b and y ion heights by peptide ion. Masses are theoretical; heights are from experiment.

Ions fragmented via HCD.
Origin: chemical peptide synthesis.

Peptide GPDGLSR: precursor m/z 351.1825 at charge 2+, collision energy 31
-----
644.336,10 = y6
547.283,1000 = y5
440.214,19 = b5
432.257,544 = y4
375.235,88 = y3
327.130,35 = b4
322.672,489 = y6²⁺
274.145,14 = y5²⁺
270.108,164 = b3
262.151,143 = y2
175.119,113 = y1
155.081,401 = b2
-----

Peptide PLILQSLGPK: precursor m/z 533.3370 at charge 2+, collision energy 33
-----
968.614,375 = y9
855.530,1000 = y8
742.446,694 = y7
629.362,270 = y6
501.303,172 = y5
437.312,23 = b4
414.271,124 = y4
324.228,188 = b3
301.187,258 = y3
244.166,113 = y2
211.144,865 = b2
147.113,70 = y1
-----

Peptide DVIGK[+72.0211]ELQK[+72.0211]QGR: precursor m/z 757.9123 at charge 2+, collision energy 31
-----
1340.706,35 = b11
1300.722,72 = y10
1187.638,1000 = y9
1155.626,29 = b9
1130.616,178 = y8
930.500,958 = y7
827.451,72 = b7
801.458,417 = y6
688.374,526 = y5
650.865,84 = y10²⁺
642.346,48 = b10²⁺
565.812,63 = y8²⁺
560.315,561 = y4
360.199,300 = y3
328.187,238 = b3
232.140,621 = y2
215.103,853 = b2
-----

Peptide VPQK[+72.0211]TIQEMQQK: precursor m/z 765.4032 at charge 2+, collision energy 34
-----
1430.731,42 = y11
1333.678,233 = y10
1255.635,37 = b10
1205.620,568 = y9
1127.577,63 = b9
1005.503,703 = y8
996.536,131 = b8
904.456,292 = y7
867.493,94 = b7
791.372,332 = y6
739.435,78 = b6
715.869,1000 = y11²⁺
667.343,57 = y10²⁺
663.313,238 = y5
626.351,98 = b5
534.270,305 = y4
525.303,169 = b4
498.772,21 = b8²⁺
403.230,100 = y3
325.187,106 = b3
275.171,207 = y2
197.128,142 = b2
147.113,188 = y1
-----

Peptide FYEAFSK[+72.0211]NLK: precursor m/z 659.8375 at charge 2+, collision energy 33
-----
1171.599,137 = y9
1008.536,1000 = y8
879.493,750 = y7
808.456,540 = y6
661.388,538 = y5
586.303,53 = y9²⁺
574.356,208 = y4
511.219,54 = b4
473.221,95 = b7²⁺
440.182,156 = b3
374.240,270 = y3
311.139,451 = b2
260.197,84 = y2
147.113,431 = y1
-----

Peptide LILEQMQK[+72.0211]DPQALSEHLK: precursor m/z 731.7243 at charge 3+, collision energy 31
-----
1796.910,5 = b15
1596.805,16 = y13
1465.765,48 = y12
1337.706,95 = y11
1171.603,35 = b9
1137.590,271 = y10
1056.576,15 = b8
1024.030,14 = b17²⁺
1022.563,887 = y9
983.999,146 = y16²⁺
967.488,24 = b16²⁺
927.457,49 = y15²⁺
925.510,139 = y8
862.935,83 = y14²⁺
856.460,31 = b7
834.437,21 = b14²⁺
798.906,18 = y13²⁺
797.452,325 = y7
790.921,8 = b13²⁺
734.379,36 = b12²⁺
733.386,73 = y12²⁺
728.401,50 = b6
726.414,334 = y6
669.357,26 = y11²⁺
613.330,380 = y5
597.361,88 = b5
586.305,70 = b9²⁺
569.299,28 = y10²⁺
526.298,69 = y4
511.785,344 = y9²⁺
463.259,11 = y8²⁺
397.256,173 = y3
363.711,29 = y6²⁺
340.259,110 = b3
260.197,108 = y2
227.175,1000 = b2
147.113,209 = y1
-----

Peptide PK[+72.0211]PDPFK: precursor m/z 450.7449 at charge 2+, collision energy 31
-----
754.377,70 = b6
607.309,128 = b5
603.314,413 = y5
510.256,507 = b4
506.261,85 = y4
402.219,164 = y6²⁺
391.234,1000 = y3
377.692,35 = b6²⁺
304.158,57 = b5²⁺
298.176,974 = b2
294.181,273 = y2
255.632,3 = b4²⁺
147.113,605 = y1
-----

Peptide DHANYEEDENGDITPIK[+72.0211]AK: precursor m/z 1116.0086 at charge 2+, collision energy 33
-----
628.403,754 = y5
601.237,193 = b5
438.173,284 = b4
418.266,688 = y3
324.130,540 = b3
253.093,1000 = b2
-----